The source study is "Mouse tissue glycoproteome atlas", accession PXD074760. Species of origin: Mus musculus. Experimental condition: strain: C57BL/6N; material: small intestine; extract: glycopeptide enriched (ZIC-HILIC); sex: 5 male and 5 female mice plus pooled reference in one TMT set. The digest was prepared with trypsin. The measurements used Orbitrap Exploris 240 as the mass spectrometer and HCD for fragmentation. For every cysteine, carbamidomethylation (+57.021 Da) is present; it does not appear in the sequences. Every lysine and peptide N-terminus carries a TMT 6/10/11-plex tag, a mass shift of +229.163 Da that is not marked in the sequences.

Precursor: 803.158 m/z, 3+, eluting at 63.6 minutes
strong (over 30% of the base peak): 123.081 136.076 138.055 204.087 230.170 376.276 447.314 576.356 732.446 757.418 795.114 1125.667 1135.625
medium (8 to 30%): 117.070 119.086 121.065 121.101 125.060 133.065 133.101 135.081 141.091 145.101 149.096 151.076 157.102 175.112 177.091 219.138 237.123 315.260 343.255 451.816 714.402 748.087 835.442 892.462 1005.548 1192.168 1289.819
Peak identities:
136.08	imm(Y)
230.17	intact tag
315.26	a1
343.26	b1
376.28	y1
835.44	b5
892.46	b6
1005.55	b7
1289.82	y7
Match: IYVDDGLISLQVKEK (0.90)
Modifications: only the fixed ones | Monoisotopic mass: 2406.4342 Da | Explained intensity: 28% | Bonds covered: 6 of 14 | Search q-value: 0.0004 | Protein: Pyruvate kinase PKM (Pkm, P52480) | Position in protein: 174-188 | Species: Mus musculus